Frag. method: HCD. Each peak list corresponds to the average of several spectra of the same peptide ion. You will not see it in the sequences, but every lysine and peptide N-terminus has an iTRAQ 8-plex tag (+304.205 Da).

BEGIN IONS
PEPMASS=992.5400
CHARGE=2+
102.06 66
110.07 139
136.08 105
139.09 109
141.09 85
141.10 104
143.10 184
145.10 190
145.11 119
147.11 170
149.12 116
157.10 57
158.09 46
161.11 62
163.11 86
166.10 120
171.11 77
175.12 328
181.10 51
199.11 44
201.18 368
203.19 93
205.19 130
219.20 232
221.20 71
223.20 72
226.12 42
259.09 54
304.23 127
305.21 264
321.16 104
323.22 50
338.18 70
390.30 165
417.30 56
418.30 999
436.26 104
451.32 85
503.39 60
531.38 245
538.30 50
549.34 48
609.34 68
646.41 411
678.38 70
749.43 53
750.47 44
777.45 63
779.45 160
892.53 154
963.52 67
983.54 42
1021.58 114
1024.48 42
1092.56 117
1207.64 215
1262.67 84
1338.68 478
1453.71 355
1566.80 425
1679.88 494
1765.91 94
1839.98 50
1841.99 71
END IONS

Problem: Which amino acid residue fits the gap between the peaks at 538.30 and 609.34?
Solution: Between the peaks lies a gap of 71.04, matching alanine (A), for which the residue mass is 71.04.

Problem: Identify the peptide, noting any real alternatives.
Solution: LIDMGEEIGLATVYR, probability 99%

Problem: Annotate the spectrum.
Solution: {"175.12": "y1 +R", "338.18": "y2 +Y", "538.30": "y4 +TV", "609.34": "y5 +A", "779.45": "y7 +GL", "892.53": "y8 +I", "1021.58": "y9 +E", "1207.64": "y11 +GE", "1338.68": "y12 +M", "1453.71": "y13 +D", "1566.80": "y14 +I", "418.30": "b1 +L", "531.38": "b2 +I", "646.41": "b3 +D", "777.45": "b4 +M", "963.52": "b6 +GE", "1092.56": "b7 +E", "1262.67": "b9 +IG", "158.09": "y1-NH3", "321.16": "y2-NH3", "390.30": "a1", "503.39": "a2", "983.54": "precursor-H2O++", "171.11": "internal IG", "259.09": "internal EE", "102.06": "imm. E", "136.08": "imm. Y", "305.21": "cleaved tag"}

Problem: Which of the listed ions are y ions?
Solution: y1, y2, y4, y5, y7, y8, y9, y11, y12, y13 and y14.

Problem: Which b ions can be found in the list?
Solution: b1, b2, b3, b4, b6, b7 and b9.